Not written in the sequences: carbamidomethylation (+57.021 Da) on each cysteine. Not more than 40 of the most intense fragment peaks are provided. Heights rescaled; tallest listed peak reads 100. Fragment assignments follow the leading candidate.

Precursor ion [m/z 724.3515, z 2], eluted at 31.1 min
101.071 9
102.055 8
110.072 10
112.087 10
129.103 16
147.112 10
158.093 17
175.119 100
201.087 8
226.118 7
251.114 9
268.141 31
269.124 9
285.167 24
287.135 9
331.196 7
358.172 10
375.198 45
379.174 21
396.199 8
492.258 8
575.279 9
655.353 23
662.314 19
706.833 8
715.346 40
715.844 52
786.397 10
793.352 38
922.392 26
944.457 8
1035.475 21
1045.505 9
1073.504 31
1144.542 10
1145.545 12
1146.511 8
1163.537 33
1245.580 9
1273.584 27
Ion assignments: y1 +R (175.119), y3 +AE (375.198), y5 +AE (575.279), y6 +S (662.314), y7 +M (793.352), y8 +E (922.392), y9 +L (1035.475), y10 +Q (1163.537), b2 +QR (285.167), b5 +QLE (655.353), b6 +M (786.397), b8 +SA (944.457), b9 +E (1073.504), b10 +A (1144.542), b11 +E (1273.584), y1-NH3 (158.093), y2-NH3 (287.135), y3-NH3 (358.172), y10-NH3 (1146.511), b2-NH3 (268.141), b3-NH3 (396.199), a1 (101.071), a9 (1045.505), precursor-H2O 2+ (715.346), precursor-NH3 2+ (715.844), int(AE) (201.087), immonium E (102.055), immonium R-NH3 (112.087), b10 13C (1145.545)
Peptide: QRQLEMSAEAER, 99%
PTMs: none; Chemical formula: C57H98N20O22S; Mass error: -0.1 ppm; Measured neutral mass: 1446.688 Da; Order not fixed by the main ion series: Q1-R2

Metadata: Sample organism: Homo sapiens. Recorded for this sample: material: cell line; strain: OVCAR5. Proteolytic enzyme: trypsin. Fragmentation by HCD.